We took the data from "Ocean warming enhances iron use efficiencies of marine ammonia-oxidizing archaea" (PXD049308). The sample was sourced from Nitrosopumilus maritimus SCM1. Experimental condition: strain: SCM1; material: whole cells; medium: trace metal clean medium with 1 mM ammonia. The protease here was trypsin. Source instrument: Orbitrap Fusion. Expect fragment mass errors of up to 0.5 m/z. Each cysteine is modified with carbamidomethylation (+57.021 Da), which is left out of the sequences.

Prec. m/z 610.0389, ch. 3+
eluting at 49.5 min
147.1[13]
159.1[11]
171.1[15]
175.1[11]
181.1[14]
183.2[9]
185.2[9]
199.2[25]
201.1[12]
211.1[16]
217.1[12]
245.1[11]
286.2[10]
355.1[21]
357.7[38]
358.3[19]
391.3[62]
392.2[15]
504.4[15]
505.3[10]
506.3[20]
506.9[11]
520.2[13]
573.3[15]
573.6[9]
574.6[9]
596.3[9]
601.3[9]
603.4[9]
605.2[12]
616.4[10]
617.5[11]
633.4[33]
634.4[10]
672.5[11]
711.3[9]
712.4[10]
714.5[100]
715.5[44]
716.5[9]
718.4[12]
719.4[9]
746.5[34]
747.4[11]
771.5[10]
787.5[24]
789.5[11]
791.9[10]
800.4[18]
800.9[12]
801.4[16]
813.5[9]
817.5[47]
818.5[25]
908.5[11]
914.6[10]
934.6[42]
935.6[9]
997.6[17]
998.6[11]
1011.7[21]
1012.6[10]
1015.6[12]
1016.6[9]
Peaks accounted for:
147.1	y1
391.3	y3
504.4	y4
617.5	y5
714.5	y6
357.7	y6^2+
813.5	y7
1011.7	y9
506.3	y9^2+
520.2	b4
633.4	b5
746.5	b6
817.5	b7
1015.6	b9
616.4	b5-NH3
997.6	b9-H2O
789.5	a7
914.6	y8 or b8
392.2	y3 isotope
634.4	b5 isotope
715.5	y6 isotope
747.4	b6 isotope
818.5	b7 isotope
998.6	b9-H2O isotope
1012.6	y9 isotope
1016.6	b9 isotope
Top candidate: KYDLLIAPTVPILPFK
Posterior probability: 0.99
Modified residues: none
Calculated mass: 1827.0910 Da
Intensity explained: 55%
Organism: Nitrosopumilus maritimus
Neutral mass: 1827.095 Da
Residues whose order the peaks leave open: K1-L4, P8-T9, P14-F15